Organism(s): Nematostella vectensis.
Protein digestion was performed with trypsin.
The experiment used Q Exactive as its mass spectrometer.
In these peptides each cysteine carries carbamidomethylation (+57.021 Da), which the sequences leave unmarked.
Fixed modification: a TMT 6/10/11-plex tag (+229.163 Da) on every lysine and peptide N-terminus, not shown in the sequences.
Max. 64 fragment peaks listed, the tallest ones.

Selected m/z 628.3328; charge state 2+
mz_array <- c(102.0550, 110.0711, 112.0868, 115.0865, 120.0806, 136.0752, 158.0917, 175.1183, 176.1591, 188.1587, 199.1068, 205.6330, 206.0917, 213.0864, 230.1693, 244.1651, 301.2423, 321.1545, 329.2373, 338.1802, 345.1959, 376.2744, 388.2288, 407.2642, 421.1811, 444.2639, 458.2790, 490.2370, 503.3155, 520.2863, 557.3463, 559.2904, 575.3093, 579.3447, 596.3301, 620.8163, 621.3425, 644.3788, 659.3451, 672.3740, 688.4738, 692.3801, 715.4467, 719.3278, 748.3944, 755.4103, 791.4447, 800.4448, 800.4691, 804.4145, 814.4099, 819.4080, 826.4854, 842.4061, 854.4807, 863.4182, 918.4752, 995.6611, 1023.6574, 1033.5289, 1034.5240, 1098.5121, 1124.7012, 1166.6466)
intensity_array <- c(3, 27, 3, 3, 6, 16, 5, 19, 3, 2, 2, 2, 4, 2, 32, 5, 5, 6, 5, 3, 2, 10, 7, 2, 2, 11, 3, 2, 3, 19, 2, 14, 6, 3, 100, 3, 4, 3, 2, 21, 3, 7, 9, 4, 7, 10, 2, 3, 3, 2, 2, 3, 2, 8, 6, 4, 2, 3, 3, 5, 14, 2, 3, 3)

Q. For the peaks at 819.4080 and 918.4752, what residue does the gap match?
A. Spacing 99.0672 -> valine (V), residue mass 99.0684.

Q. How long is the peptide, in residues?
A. Length: 8 residues.

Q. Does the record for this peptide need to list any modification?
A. Yes, report oxidation on M5.

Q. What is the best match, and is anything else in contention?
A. VDLDM(ox)VYR
Confidence: firm

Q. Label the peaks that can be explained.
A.
112.0868  imm R-NH3
136.0752  imm Y
158.0917  y1-NH3
175.1183  y1
230.1693  intact tag
301.2423  a1
321.1545  y2-NH3
329.2373  b1
338.1802  y2
444.2639  b2
520.2863  y4-CH4SO
557.3463  b3
596.3301  prec-CH4SO^2
644.3788  a4
672.3740  b4
748.3944  y6-CH4SO
755.4103  b5-CH4SO
819.4080  b5
854.4807  b6-CH4SO
863.4182  y7-CH4SO
918.4752  b6

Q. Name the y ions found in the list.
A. y1 and y2.

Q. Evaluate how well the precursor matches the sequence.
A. With a calculated m/z of 628.3313, the error comes to +2.3 ppm.

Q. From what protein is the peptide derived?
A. phenylalanine--tRNA ligase (NEMVEDRAFT_v1g172762, A7SP79), residues 484 to 491.